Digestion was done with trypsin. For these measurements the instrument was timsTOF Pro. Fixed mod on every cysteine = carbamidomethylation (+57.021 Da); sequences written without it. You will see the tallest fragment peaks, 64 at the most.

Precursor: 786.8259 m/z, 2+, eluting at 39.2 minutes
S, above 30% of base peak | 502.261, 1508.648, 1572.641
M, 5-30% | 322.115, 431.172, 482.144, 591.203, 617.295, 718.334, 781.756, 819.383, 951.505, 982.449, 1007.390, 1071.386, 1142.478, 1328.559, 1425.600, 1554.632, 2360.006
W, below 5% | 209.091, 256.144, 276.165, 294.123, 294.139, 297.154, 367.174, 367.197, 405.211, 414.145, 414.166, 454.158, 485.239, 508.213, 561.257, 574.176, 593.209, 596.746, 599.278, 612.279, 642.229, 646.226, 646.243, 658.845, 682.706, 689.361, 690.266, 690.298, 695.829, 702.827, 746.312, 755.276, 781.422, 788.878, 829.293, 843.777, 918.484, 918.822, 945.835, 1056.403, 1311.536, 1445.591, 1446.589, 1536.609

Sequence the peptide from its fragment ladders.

Neutral mass 1571.637 Da (precursor m/z 786.8259, 2+).

y ladder, read from the C-terminal end, beginning with water plus a proton (19.018):
y2 276.165: +257.147 = a gap that fits E + K, or R + T (order open)
y3 405.211: +129.046 = E
y4 502.261: +97.050 = P
y5 617.295: +115.034 = D
y6 718.334: +101.039 = T
y7 819.383: +101.049 = T
y8 982.449: +163.066 = Y
y9 1142.478: +160.029 = C(+57.02)
y10 1328.559: +186.081 = W
y11 1425.600: +97.041 = P
Intact peptide (MH+) less the final y ion: 147.04 = M(+15.99)

Reading the b ions from the N-terminus, with a proton (1.007) as the start:
b(n) 431.172: +430.165 = residues not identified by this step
b(n) 591.203: +160.031 = C(+57.02)
b(n) 1071.386: +480.183 = residues not identified by this step

From these steps alone: M(+15.99)PWCYTTDPE[257.147 Da].

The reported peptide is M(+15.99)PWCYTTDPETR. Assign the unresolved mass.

TR accounts for the 257.147 gap (calc. 257.149).
Total: 1571.638 Da calculated, 1571.637 Da from the precursor.

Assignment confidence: 99%
Ion assignments: 1572.641 -> precursor; 502.261 -> y4; 1142.478 -> y9; 982.449 -> y8; 819.383 -> y7; 1425.600 -> y11; 718.334 -> y6; 431.172 -> b3; 1328.559 -> y10; 617.295 -> y5; 1071.386 -> b8; 591.203 -> b4; 1007.390 -> b8-CH4SO; 367.174 -> b3-CH4SO; 690.266 -> b5-CH4SO; 276.165 -> y2; 1311.536 -> y10-NH3; 599.278 -> y5-H2O; 485.239 -> y4-NH3; 405.211 -> y3